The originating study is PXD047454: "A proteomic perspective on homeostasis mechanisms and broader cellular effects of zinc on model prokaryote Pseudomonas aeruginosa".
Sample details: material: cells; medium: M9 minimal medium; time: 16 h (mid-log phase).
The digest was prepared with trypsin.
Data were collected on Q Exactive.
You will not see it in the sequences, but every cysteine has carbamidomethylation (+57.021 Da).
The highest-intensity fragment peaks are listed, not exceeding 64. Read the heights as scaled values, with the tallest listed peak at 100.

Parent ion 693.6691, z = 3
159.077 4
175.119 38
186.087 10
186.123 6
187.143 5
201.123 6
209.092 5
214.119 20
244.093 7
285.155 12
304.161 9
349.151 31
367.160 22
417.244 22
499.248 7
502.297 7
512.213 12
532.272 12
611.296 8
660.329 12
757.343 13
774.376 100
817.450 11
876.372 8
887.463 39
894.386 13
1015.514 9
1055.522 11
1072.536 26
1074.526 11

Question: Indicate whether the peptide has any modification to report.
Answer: No, none to report.

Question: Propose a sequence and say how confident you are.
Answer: EPGTYGSTTLGQINQDLER 0.99

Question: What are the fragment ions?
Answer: 159.077: int GT, 175.119: y1, 186.087: int GQ, 209.092: b2-H2O, 244.093: int QD, 304.161: y2, 367.160: b4-H2O, 417.244: y3, 532.272: y4, 660.329: y5, 757.343: y6-NH3, 774.376: y6, 876.372: b9-H2O, 887.463: y7, 894.386: b9, 1015.514: y8, 1072.536: y9

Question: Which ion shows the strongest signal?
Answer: The peak at m/z 774.376 is assigned to y6, which represents the last 6 residues (NQDLER), charge 1+.